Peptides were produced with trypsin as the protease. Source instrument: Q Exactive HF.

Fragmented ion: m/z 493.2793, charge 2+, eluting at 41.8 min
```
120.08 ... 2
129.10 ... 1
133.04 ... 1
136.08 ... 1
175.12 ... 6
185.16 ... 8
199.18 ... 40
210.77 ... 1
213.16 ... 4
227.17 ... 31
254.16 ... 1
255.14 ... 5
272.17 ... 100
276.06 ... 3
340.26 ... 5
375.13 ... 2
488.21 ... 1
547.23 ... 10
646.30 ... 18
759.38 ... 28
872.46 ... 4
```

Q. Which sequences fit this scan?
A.
- LLIVC[+57.0215]DPR (confident)

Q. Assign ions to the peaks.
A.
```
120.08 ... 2 n/a
129.10 ... 1 n/a
133.04 ... 1 immonium C(cam)
136.08 ... 1 n/a
175.12 ... 6 y1
185.16 ... 8 int(IV-CO)
199.18 ... 40 a2
210.77 ... 1 n/a
213.16 ... 4 int(IV)
227.17 ... 31 b2
254.16 ... 1 y2-H2O
255.14 ... 5 y2-NH3
272.17 ... 100 y2
276.06 ... 3 int(C[+57.0215]D)
340.26 ... 5 b3
375.13 ... 2 int(VC[+57.0215]D)
488.21 ... 1 int(IVC[+57.0215]D)
547.23 ... 10 y4
646.30 ... 18 y5
759.38 ... 28 y6
872.46 ... 4 y7
```

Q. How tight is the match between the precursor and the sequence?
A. Calculated m/z 493.2786 implies an error of +1.4 ppm.

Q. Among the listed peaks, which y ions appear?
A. y1, y2, y4, y5, y6 and y7.

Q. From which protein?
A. Small ribosomal subunit protein uS2 (LOC116294281, A0A6P8HMW0, Actinia tenebrosa), residues 121 to 128.

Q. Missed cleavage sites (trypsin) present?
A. Zero.